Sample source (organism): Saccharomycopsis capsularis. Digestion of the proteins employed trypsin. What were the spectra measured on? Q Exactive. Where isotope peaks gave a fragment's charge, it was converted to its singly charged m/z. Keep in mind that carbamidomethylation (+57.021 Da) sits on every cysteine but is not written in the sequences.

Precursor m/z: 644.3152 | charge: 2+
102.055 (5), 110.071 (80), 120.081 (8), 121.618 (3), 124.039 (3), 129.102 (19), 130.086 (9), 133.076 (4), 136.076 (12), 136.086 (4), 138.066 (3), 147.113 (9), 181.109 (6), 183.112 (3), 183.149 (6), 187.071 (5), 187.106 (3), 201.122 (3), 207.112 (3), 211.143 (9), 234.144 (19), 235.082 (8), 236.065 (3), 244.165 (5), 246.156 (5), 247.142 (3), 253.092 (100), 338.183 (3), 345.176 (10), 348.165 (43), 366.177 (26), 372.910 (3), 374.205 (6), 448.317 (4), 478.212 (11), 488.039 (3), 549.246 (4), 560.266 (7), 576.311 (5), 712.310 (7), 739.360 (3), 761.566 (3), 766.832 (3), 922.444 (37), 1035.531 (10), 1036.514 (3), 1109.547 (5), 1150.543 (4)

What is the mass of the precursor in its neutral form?
Mass (neutral) 1286.616 Da, computed as (m/z − 1.00728) × 2.

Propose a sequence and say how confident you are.
HDIPLYADESK (confident)

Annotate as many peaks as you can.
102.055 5 immonium E
110.071 80 immonium H
120.081 8 ?
121.618 3 ?
124.039 3 ?
129.102 19 y1-H2O
130.086 9 y1-NH3
133.076 4 ?
136.076 12 immonium Y
136.086 4 ?
138.066 3 ?
147.113 9 y1
181.109 6 ?
183.112 3 ?
183.149 6 int IP-CO
187.071 5 int AD
187.106 3 ?
201.122 3 ?
207.112 3 ?
211.143 9 int IP
234.144 19 y2
235.082 8 b2-H2O
236.065 3 ?
244.165 5 ?
246.156 5 ?
247.142 3 ?
253.092 100 b2
338.183 3 a3
345.176 10 y3-H2O
348.165 43 b3-H2O
366.177 26 b3
372.910 3 ?
374.205 6 int PLY
448.317 4 ?
478.212 11 y4
488.039 3 ?
549.246 4 y5
560.266 7 int PLYAD
576.311 5 b5
712.310 7 y6
739.360 3 ?
761.566 3 ?
766.832 3 ?
922.444 37 y8
1035.531 10 y9
1036.514 3 ?
1109.547 5 ?
1150.543 4 y10

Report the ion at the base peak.
The peak at m/z 253.092 is b2: the first 2 residues (HD), charge 1+.

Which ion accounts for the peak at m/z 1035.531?
m/z 1035.531, ion y9, the last 9 residues (IPLYADESK), charge 1+.

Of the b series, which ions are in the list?
b2, b3 and b5.